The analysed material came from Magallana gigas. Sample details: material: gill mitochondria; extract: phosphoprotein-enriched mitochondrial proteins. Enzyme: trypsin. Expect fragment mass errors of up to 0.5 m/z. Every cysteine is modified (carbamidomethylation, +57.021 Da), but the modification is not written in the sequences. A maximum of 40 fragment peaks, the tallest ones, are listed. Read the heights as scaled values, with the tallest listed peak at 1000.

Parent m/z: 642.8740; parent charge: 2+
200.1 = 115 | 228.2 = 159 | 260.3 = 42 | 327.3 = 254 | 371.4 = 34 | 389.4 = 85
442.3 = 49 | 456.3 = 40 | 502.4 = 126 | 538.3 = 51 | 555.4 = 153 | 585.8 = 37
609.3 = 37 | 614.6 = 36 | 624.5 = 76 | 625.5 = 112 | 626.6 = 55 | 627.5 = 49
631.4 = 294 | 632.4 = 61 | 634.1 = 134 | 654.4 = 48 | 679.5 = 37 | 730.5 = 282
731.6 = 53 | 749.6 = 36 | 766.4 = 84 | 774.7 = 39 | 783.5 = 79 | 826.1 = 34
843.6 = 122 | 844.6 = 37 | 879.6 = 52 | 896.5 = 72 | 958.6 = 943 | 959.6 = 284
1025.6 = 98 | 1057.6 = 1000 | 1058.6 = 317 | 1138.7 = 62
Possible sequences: {"NLVDLVELELK": "99%"}
Elemental formula: C58H101N13O19; Calculated monoisotopic mass: 1283.7337 Da; Precursor error: -0.2 ppm; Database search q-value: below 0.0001; From protein: Sorting nexin (CGI_10006896, K1PEW1); Species: Magallana gigas; Order not shown by the fragments: none
Assignments: 200.1 a(2), 228.2 b(2), 260.3 y(2), 327.3 b(3), 371.4 y(3)-H2O, 389.4 y(3), 442.3 b(4), 502.4 y(4), 538.3 b(5)-NH3, 555.4 b(5), 585.8 y(10)^2+, 631.4 y(5), 632.4 y(5) isotope, 634.1 precursor-H2O^2+, 654.4 b(6), 730.5 y(6), 731.6 y(6) isotope, 766.4 b(7)-NH3, 783.5 b(7), 843.6 y(7), 844.6 y(7) isotope, 879.6 b(8)-NH3, 896.5 b(8), 958.6 y(8), 959.6 y(8) isotope, 1025.6 b(9), 1057.6 y(9), 1058.6 y(9) isotope, 1138.7 b(10)